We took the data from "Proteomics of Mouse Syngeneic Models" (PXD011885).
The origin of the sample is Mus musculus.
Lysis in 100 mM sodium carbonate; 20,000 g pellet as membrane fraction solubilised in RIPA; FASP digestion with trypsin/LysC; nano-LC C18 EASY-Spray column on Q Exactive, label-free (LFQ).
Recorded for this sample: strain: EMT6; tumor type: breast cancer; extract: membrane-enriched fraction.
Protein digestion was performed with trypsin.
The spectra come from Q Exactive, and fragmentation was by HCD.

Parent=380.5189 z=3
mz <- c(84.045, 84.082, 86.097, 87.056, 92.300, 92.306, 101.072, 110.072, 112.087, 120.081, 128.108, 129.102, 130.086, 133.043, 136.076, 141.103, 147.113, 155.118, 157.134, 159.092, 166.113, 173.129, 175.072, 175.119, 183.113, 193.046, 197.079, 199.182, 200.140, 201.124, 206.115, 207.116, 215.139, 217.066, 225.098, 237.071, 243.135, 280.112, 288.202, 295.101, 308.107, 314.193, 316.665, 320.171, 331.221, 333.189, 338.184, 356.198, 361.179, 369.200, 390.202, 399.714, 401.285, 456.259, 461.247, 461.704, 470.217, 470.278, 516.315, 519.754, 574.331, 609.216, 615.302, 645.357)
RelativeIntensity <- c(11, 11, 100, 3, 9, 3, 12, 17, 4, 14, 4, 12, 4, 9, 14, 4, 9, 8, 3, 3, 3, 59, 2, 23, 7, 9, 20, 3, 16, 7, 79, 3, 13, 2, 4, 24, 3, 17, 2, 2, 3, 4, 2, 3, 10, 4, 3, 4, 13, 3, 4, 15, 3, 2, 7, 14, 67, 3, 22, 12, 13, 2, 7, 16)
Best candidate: TVC[Carbamidomethyl]FWDRR
Reliability: 0.99
PTMs: carbamidomethylation on C3
Elemental formula: C50H74N16O13S
Calculated monoisotopic mass: 1138.5342 Da
Bond coverage: 6 of 7
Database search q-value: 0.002
Protein match: Myeloid-associated differentiation marker (Myadm, O35682)
Location: 284-291
Species: Mus musculus
Neutral mass: 1138.535 Da
Specificity: one end was not made by the enzyme
Residues the ladder does not order: W5-D6
Annotation: 112.087 = imm R-NH3 | 120.081 = imm F | 133.043 = imm C(cam) | 159.092 = imm W | 166.113 = y2++ | 173.129 = a2 | 175.119 = y1 | 183.113 = b2-H2O | 201.124 = b2 | 314.193 = y2-NH3 | 316.665 = y4++ | 331.221 = y2 | 390.202 = y5++ | 461.704 = y6-NH3++ | 470.217 = y6++ | 519.754 = y7++ | 609.216 = internal C[Carbamidomethyl]FWD | 615.302 = y4-NH3